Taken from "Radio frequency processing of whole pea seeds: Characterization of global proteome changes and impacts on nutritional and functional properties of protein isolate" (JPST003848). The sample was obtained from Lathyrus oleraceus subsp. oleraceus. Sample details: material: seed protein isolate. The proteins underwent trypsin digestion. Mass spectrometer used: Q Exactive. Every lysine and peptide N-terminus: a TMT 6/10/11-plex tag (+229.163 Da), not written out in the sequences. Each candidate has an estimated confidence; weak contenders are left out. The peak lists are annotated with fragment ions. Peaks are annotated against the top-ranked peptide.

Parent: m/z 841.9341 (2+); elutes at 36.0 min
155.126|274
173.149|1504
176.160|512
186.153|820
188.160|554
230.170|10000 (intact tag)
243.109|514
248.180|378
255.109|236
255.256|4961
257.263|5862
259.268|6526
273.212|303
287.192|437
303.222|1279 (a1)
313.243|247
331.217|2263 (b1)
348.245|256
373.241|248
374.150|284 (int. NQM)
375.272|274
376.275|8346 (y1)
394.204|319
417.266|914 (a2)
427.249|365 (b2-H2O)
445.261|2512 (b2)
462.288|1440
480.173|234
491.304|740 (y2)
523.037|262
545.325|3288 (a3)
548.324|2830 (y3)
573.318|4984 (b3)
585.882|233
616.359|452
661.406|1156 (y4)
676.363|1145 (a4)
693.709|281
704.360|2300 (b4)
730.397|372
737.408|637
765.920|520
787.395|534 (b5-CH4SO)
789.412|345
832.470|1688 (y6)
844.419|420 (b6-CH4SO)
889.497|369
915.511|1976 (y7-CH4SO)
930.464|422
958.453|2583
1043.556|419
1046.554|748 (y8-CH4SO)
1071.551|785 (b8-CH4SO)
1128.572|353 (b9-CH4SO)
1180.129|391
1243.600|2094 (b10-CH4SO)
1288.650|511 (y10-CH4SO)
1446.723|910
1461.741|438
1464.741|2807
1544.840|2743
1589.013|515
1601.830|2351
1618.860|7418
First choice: TNQMM[Oxidation]GNIGDK - 0.99
Theoretical neutral mass: 1681.8533 Da; Intensity explained: 51%; Measured neutral mass: 1681.854 Da